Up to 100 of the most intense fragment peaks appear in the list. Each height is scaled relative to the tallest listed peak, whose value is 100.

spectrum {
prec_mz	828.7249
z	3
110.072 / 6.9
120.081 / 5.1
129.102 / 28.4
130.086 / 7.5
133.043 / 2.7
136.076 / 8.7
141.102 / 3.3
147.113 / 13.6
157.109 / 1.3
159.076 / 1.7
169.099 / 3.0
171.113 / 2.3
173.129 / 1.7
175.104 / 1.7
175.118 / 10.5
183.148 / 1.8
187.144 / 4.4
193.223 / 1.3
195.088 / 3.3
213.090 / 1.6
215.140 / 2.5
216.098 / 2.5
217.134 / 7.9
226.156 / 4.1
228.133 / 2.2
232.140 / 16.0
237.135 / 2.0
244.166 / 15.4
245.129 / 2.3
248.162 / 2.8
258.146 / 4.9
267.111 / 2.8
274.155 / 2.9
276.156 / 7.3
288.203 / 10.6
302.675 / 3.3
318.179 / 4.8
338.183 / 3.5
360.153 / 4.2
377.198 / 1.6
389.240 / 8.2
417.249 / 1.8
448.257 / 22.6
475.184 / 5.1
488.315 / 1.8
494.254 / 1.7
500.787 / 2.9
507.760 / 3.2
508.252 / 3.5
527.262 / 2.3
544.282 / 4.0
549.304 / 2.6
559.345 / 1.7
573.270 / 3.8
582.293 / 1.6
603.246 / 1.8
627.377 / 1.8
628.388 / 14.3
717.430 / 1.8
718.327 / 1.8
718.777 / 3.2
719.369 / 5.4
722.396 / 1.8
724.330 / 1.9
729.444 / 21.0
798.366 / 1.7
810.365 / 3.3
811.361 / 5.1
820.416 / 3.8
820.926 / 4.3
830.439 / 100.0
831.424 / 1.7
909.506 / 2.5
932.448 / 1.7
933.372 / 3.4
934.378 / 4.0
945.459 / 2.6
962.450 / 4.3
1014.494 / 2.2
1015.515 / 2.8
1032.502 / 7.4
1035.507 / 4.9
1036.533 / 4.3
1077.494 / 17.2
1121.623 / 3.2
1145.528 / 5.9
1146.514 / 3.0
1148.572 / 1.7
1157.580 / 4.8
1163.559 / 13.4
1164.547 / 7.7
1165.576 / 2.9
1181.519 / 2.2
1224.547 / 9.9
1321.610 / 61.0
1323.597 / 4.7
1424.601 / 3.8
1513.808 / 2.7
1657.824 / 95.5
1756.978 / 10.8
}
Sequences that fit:
* KKVQTEC[Carbamidomethyl]ASMPFDDQC[Carbamidomethyl]AVLEK - 99%
Modifications: carbamidomethylation on C7 and carbamidomethylation on C16 | Chemical formula: C104H170N28O36S3 | Theoretical neutral mass: 2483.1495 Da | Share of listed intensity explained: 32% | Species: Brachypodium distachyon | Measured neutral mass: 2483.153 Da | Residues whose order the peaks leave open: V3-S9, D14-Q15
Peak annotations: 1321.610 -> y11 | 129.102 -> b2(2+) | 1077.494 -> y9 | 147.113 -> y1 | 1163.559 -> b10 | 1224.547 -> y10 | 389.240 -> y3 | 130.086 -> y1-17 | 1032.502 -> b9 | 276.156 -> y2 | 1145.528 -> b10-18 | 719.369 -> y6 | 120.081 -> imm. F | 475.184 -> int(PFDD) | 258.146 -> y2-18 | 962.450 -> y8 | 360.153 -> int(PFD) | 573.270 -> b10-18(2+) | 508.252 -> b9-17(2+) | 810.365 -> b14-18(2+) | 507.760 -> b9-18(2+) | 1146.514 -> b10-17 | 133.043 -> imm. C(cam) | 1014.494 -> b9-18 | 603.246 -> int(PFDDQ) | 488.315 -> y4 | 718.327 -> y12-17(2+) | 559.345 -> y5

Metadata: Species sampled: Brachypodium distachyon. Sample details: material: leaf; health: healthy; extract: co-immunoprecipitation eluate, in-gel trypsin digest. The proteins were cleaved with trypsin. The experiment used Q Exactive HF as its mass spectrometer. These are deconvoluted peaks, so an ion of higher charge, the precursor included, can appear at its 1+ m/z.